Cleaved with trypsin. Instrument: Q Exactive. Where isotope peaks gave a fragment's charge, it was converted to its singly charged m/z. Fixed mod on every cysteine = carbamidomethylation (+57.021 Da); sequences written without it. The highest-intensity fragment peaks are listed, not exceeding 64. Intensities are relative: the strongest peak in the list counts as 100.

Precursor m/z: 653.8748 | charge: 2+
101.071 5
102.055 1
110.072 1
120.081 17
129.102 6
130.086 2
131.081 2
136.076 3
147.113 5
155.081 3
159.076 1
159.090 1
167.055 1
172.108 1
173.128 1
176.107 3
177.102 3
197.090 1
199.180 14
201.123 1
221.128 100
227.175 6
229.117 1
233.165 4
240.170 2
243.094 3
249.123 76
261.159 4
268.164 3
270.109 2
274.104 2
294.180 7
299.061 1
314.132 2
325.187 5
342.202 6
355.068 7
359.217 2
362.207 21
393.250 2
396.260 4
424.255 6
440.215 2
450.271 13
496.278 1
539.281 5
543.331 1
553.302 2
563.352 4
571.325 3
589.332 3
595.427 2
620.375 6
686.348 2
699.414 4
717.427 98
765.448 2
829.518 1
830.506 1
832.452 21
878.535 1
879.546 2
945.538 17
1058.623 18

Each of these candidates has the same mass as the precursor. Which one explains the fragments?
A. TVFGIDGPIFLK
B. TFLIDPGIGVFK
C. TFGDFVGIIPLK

The answer is TFLIDPGIGVFK, option B. Per candidate, the matched b and y ions number 2 for A, 13 for B and 3 for C.

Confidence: 99%
Assignments: 120.081 imm. F, 129.102 y1-H2O, 130.086 y1-NH3, 147.113 y1, 155.081 internal PG, 199.180 internal LI-CO, 201.123 internal ID-CO, 221.128 a2, 227.175 internal LI, 229.117 internal ID, 233.165 internal FL-CO, 249.123 b2, 261.159 internal FL, 268.164 internal PGI, 270.109 internal DPG, 294.180 y2, 325.187 internal PGIG, 342.202 internal LID, 359.217 y7(2+), 362.207 b3, 393.250 y3, 424.255 internal PGIGV, 450.271 y4, 563.352 y5, 571.325 internal PGIGVF, 620.375 y6, 717.427 y7, 832.452 y8, 945.538 y9, 1058.623 y10